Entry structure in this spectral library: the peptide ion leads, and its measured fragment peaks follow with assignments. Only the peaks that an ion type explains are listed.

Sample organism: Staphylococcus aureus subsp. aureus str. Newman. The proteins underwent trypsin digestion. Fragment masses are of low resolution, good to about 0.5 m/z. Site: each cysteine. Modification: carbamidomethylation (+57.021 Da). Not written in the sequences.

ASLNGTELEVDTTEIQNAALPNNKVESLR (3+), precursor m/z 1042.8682
  655.40 <376> "b7-18"
  777.57 <434> "y14^2+"
  834.19 <720> "y15^2+"
  949.18 <1273> "y17^2+"
  984.23 <1183> "y27-18^3+"
  990.51 <1540> "y27^3+ or y18-18^2+"
  996.40 <628> "b10-18"
  999.90 <1629> "y18^2+"
  1056.76 <3501> "y9"
  1057.73 <1629> "y9 isotope"
  1106.88 <6337> "y20^2+"
  1162.49 <873> "y21-18^2+ or y21-17^2+"
  1169.79 <517> "y10"
  1171.40 <6865> "y21^2+"
  1227.90 <9999> "y22^2+"
  1292.56 <4521> "y23^2+"
  1343.00 <2344> "y24^2+"
  1371.47 <4802> "y25^2+"
  1428.61 <1472> "y26^2+"
Match confidence: 90%
Also possible: ATLNGSELEVDTTEIQNAALPNNKVESLR (prob. 10%)